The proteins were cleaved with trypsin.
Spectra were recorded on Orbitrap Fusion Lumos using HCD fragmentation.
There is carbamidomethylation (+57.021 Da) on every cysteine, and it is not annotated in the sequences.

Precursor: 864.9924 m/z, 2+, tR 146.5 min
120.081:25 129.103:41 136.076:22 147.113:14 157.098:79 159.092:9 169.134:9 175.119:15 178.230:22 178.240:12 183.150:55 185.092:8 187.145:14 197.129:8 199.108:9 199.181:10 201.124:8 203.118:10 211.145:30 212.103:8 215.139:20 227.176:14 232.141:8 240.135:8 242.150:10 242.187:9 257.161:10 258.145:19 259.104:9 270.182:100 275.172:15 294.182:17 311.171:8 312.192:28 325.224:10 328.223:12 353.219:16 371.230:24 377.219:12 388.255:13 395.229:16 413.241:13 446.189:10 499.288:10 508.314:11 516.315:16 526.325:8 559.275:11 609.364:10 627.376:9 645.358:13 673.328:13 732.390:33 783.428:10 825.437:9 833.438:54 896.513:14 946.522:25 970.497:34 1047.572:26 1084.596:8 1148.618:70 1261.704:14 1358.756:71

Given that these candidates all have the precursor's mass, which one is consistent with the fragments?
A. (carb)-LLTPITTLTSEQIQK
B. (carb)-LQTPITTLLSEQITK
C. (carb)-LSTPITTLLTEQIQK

(carb)-LLTPITTLTSEQIQK, candidate A.

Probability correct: 90%
Ion assignments:
129.103: a1
147.113: y1
157.098: b1
183.150: int. PI-CO
187.145: int. LT-CO
197.129: int. LT-H2O
199.108: int. TP
211.145: int. PI
215.139: int. LT
242.150: int. QI
242.187: a2
257.161: y2-H2O
258.145: y2-NH3
270.182: b2
275.172: y2
294.182: int. LTP-H2O
312.192: int. LTP
353.219: b3-H2O
371.230: b3
388.255: y3
413.241: int. TPIT
446.189: int. TSEQ
499.288: y4-NH3
516.315: y4
526.325: int. PITTL
627.376: int. PITTLT
645.358: y5
732.390: y6
833.438: y7
946.522: y8
1047.572: y9
1148.618: y10
1261.704: y11
1358.756: y12